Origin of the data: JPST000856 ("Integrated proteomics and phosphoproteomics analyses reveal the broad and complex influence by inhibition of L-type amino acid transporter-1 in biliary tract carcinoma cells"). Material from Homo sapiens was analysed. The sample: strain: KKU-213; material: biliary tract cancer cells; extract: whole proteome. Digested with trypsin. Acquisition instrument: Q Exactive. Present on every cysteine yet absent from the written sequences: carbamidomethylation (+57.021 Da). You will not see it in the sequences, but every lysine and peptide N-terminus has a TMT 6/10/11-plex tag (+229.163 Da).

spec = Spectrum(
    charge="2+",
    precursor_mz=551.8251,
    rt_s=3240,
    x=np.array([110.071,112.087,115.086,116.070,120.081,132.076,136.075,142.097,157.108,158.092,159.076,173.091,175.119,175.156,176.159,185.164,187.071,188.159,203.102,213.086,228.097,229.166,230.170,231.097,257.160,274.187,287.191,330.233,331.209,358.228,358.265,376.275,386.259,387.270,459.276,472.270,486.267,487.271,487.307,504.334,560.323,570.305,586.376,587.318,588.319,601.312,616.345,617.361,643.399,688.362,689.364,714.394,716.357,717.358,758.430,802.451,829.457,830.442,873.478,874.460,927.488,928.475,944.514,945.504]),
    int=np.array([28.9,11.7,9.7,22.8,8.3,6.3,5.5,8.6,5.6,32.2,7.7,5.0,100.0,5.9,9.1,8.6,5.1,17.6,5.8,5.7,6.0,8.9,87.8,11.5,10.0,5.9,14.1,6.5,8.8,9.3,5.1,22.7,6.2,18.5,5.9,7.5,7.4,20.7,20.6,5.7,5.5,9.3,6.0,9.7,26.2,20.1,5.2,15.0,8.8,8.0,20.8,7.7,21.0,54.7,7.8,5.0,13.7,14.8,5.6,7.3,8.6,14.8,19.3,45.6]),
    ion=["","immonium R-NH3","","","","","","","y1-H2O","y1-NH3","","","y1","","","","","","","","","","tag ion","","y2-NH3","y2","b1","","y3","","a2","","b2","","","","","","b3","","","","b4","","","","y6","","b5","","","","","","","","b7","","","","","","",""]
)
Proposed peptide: GVTVGEGVR
Reliability: 0.99
Alternative assignments: none
Elemental formula: C44[13C]4H84N13[15N]O15 | Precursor error: +1.0 ppm | Share of listed intensity explained: 36% | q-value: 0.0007 | Protein: Mannose-1-phosphate guanylyltransferase regulatory subunit alpha (GMPPA, Q96IJ6) | Location: 310-318 | Protein's organism: Homo sapiens | Neutral mass: 1101.636 Da | Residues the ladder does not order: none